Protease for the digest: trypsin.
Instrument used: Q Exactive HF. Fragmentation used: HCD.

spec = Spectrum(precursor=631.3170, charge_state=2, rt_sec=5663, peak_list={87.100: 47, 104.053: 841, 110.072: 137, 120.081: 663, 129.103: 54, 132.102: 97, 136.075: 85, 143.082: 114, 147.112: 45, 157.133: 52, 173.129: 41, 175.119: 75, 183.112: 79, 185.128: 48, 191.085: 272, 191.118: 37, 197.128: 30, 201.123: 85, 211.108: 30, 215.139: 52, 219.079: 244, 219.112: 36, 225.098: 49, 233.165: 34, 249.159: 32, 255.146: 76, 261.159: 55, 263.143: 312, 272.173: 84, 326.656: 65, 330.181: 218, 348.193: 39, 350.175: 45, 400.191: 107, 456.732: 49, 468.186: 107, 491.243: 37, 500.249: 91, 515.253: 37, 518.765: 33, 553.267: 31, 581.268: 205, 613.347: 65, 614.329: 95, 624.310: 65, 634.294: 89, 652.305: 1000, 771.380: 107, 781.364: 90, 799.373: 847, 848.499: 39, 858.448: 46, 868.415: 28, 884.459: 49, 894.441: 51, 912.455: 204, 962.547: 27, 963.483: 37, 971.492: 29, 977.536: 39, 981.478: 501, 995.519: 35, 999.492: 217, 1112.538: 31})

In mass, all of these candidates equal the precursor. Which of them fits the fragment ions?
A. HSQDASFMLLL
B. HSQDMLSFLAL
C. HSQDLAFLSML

C fits best. Matching the b and y ions to the spectrum gives 3 for A, 3 for B and 14 for C.

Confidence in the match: 0.99
Peaks accounted for:
imm. M	104.05
imm. H	110.07
imm. F	120.08
y1	132.10
LA-CO internal	157.13
LS-CO internal	173.13
LS-H2O internal	183.11
LA internal	185.13
SM-CO internal	191.09
AF-CO internal	191.12
LS internal	201.12
SM internal	219.08
AF internal	219.11
b2	225.10
FL-CO internal	233.17
FL internal	261.16
y2	263.14
b6^2	326.66
FLS-H2O internal	330.18
FLS internal	348.19
y3	350.18
b7^2	400.19
b8^2	456.73
b4	468.19
b9-H2O^2	491.24
b9^2	500.25
b5	581.27
a6	624.31
b6-H2O	634.29
b6	652.31
a7	771.38
b7-H2O	781.36
b7	799.37
a8	884.46
b8-H2O	894.44
b8	912.46
a9	971.49
b9-H2O	981.48
b9	999.49